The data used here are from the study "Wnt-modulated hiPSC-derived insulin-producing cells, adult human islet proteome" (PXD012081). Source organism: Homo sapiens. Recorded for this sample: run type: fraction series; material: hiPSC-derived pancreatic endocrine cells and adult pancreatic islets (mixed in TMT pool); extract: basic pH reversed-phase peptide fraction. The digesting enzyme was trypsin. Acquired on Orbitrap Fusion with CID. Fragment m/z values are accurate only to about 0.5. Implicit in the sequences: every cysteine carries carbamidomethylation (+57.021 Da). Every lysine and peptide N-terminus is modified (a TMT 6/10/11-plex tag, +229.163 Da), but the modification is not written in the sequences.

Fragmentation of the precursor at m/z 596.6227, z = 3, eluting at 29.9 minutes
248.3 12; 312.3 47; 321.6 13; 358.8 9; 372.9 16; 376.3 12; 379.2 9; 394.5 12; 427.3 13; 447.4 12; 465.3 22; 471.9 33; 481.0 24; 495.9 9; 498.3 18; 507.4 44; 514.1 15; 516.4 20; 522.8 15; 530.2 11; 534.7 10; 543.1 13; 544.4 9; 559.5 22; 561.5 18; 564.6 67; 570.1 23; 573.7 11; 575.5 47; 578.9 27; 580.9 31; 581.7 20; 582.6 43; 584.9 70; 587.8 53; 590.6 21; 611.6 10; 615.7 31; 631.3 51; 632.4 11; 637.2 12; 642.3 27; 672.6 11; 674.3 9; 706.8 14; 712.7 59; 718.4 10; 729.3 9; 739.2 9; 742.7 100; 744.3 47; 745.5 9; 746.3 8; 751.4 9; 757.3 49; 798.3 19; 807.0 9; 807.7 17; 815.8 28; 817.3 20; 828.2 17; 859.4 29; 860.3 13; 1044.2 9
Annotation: y2 at 312.3, y4 at 498.3, y6 at 642.3, y6^2 at 321.6, y7 at 757.3, y7^2 at 379.2, y8 at 828.2, y9^2 at 465.3, y10^2 at 522.8, y14^2 at 751.4, b4 at 631.3, b5 at 744.3, b6 at 859.4, b7^2 at 481.0, b8^2 at 516.4, b9^2 at 573.7, b7-H2O^2 at 471.9, b8-H2O^2 at 507.4, b14-H2O^2 at 798.3, b13^2 or y7-H2O at 739.2, prec-H2O^3 at 590.6, b4+i at 632.4, b5+i at 745.5, b6+i at 860.3
Top candidate: GASWIDTADGSAN[Deamidated]HR
Certainty: 98%
Modifications: deamidation on N13
Formula: C72[13C]4H115N22[15N]O27
Intensity explained: 38%
Bond coverage: 9 of 14
Protein match: Inactive C-alpha-formylglycine-generating enzyme 2 (SUMF2, Q8NBJ7)
Location: 254-268
Precursor neutral mass: 1786.846 Da